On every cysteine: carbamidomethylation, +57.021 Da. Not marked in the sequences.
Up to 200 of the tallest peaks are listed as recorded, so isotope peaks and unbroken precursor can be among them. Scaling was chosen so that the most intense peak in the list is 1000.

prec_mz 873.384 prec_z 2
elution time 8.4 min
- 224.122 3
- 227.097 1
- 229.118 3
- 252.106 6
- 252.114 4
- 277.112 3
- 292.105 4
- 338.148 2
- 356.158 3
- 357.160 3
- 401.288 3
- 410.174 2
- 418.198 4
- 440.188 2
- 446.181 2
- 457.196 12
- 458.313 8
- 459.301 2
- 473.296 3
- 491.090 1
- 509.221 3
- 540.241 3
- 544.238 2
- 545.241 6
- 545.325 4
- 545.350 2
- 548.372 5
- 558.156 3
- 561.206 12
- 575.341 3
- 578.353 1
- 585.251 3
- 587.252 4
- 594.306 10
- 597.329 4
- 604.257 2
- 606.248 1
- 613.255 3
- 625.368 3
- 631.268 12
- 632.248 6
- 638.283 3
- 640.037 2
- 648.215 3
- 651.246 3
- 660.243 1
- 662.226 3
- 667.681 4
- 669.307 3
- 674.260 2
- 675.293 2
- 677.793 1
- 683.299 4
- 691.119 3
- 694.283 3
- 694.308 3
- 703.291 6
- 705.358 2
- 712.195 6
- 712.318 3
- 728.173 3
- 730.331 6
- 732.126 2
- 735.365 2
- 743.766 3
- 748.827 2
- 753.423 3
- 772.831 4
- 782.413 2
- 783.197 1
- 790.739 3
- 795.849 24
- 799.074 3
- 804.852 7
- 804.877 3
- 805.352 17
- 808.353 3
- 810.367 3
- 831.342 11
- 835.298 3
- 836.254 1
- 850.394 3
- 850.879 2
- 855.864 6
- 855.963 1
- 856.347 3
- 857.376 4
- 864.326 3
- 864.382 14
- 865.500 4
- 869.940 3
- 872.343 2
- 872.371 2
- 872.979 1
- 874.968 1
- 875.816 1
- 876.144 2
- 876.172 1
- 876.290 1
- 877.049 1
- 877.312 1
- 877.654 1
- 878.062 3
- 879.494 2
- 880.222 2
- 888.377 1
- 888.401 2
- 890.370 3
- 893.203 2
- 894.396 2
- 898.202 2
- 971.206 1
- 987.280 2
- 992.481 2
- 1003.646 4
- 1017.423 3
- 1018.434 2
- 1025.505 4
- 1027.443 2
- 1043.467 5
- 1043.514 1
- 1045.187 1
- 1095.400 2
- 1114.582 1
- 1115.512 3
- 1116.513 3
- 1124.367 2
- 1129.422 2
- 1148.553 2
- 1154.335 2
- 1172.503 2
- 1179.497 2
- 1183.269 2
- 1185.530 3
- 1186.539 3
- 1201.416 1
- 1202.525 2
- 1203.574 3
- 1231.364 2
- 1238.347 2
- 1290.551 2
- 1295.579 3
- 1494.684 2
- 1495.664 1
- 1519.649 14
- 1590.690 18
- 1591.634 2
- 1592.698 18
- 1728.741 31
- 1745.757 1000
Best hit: HNGHDAAQGQVSSTEAH
Certainty: highly likely
Modifications: none
Theoretical neutral mass: 1744.7513 Da
Intensity explained: 76%
Cleavages seen: 15 of 16
Source protein: Efflux pump membrane transporter (acrB2, A0A0H3C4R5)
Location: 1035-1051
Protein's organism: Caulobacter vibrioides
Peak labels: b2 at 252.106, b3-NH3 at 292.105, y3-H2O at 338.148, y3 at 356.158, b4 at 446.181, y4 at 457.196, y5 at 544.238, b5 at 561.206, a6 at 604.257, y6-H2O at 613.255, y6 at 631.268, b6 at 632.248, a7 at 675.293, b7 at 703.291, y7-H2O at 712.318, y7 at 730.331, b16²⁺ at 795.849, y16²⁺ at 804.852, b8 at 831.342, p-H2O²⁺ at 864.382, b9 at 888.377, y10 at 1043.467, b11 at 1115.512, b11 isotope at 1116.513, y12 at 1185.530, y12 isotope at 1186.539, b12 at 1202.525, b15 at 1519.649, b16 at 1590.690, p at 1745.757

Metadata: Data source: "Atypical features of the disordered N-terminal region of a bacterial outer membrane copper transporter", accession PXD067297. In terms of species, the sample is from Caulobacter vibrioides NA1000. The proteins were cleaved with trypsin. Acquisition was done on timsTOF Pro.